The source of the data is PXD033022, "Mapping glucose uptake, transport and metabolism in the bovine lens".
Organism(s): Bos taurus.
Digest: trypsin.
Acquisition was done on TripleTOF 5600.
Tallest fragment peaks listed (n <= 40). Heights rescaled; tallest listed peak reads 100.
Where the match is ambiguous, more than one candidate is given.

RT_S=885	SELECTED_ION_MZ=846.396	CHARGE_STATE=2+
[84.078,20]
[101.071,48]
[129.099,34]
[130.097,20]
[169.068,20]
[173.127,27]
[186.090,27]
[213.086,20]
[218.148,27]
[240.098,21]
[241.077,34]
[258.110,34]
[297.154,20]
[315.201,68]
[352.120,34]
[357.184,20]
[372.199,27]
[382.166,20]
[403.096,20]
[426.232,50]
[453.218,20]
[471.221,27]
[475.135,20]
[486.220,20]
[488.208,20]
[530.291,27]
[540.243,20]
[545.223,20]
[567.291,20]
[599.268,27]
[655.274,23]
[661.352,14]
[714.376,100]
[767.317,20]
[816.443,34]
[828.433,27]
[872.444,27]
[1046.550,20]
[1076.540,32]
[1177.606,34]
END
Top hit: AGQEETGFSAPSSQPAK
Reliability: good
Molecular formula: C71H110N20O28
Cleavages seen: 6 of 16
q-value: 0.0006
Source protein: Solute carrier family 29 member 1 (SLC29A1, F6PZI3)
Protein positions: 340-356
Taxon: Bos taurus
Residues whose order the peaks leave open: A1-T6, G7-F8, S9-A10, P11-S12, S13-Q14, A16-K17
Fragment assignments: y2 218.148, y3 315.201, y5 530.291, y7 714.376, y9 872.444, y11 1076.540, y4-NH3 426.232, b3-NH3 240.098, a2 101.071, QPA internal 297.154